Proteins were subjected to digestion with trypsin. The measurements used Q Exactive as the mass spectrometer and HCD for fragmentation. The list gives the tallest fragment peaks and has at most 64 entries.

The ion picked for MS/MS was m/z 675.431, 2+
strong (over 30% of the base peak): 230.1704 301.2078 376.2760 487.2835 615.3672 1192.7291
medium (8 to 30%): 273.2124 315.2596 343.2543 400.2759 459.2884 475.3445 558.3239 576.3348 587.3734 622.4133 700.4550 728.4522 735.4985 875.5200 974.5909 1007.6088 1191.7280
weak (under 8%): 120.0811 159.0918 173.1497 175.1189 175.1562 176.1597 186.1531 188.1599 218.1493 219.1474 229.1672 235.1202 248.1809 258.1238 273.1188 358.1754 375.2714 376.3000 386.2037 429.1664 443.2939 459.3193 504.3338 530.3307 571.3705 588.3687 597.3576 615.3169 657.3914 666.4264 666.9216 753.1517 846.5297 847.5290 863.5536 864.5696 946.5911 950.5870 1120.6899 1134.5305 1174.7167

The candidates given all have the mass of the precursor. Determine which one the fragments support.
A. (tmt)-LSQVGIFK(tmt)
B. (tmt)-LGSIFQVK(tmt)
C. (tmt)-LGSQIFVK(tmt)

The peptide is (tmt)-LGSQIFVK(tmt) (C). b and y ion matches: 4 for A, 9 for B and 13 for C.

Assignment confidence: 99%
Marked peaks:
  230.1704 whole tag
  376.2760 y1
  615.3672 b4
  728.4522 b5
  622.4133 y3
  875.5200 b6
  343.2543 b1
  315.2596 a1
  475.3445 y2
  1007.6088 y7
  735.4985 y4
  587.3734 a4
  700.4550 a5
  974.5909 b7
  400.2759 b2
  950.5870 y6
  847.5290 a6
  846.5297 y5-NH3
  597.3576 b4-H2O
  120.0811 imm(F)
  386.2037 int. GSQI
  863.5536 y5
  946.5911 a7
  273.1188 int. GSQ
  666.9216 p-NH3 2+
  666.4264 p-H2O 2+